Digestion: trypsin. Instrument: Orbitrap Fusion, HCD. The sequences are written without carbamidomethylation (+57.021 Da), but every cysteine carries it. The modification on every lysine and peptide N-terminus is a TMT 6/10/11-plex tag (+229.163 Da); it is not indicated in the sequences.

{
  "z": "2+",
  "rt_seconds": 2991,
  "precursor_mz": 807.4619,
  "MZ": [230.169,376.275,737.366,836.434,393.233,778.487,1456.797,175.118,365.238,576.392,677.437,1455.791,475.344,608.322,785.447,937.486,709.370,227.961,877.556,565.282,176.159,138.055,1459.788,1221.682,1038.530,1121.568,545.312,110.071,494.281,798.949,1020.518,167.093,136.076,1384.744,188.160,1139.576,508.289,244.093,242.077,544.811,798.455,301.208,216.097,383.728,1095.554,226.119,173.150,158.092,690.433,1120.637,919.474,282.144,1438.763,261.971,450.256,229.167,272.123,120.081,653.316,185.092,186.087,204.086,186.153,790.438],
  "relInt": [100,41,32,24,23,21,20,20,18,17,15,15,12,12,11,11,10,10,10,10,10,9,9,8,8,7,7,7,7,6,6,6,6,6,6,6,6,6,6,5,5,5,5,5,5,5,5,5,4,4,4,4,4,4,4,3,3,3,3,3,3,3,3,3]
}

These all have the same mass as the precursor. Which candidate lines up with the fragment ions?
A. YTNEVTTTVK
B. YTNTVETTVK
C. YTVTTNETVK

Which one? A, YTNEVTTTVK. b and y ions with a match: 16 for A, 13 for B and 9 for C.

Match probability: 99%
Peak annotations: y1 376.275, y2 475.344, y3 576.392, y4 677.437, y5 778.487, y6 877.556, y8 1120.637, y9 1221.682, b1 393.233, b2 494.281, b3 608.322, b4 737.366, b5 836.434, b6 937.486, b7 1038.530, b8 1139.576, b6-H2O 919.474, b7-H2O 1020.518, b8-H2O 1121.568, a1 365.238, a4 709.370, precursor-H2O 2+ 798.455, precursor-NH3 2+ 798.949, internal TN 216.097, internal NE 244.093, immonium Y 136.076, whole tag 230.169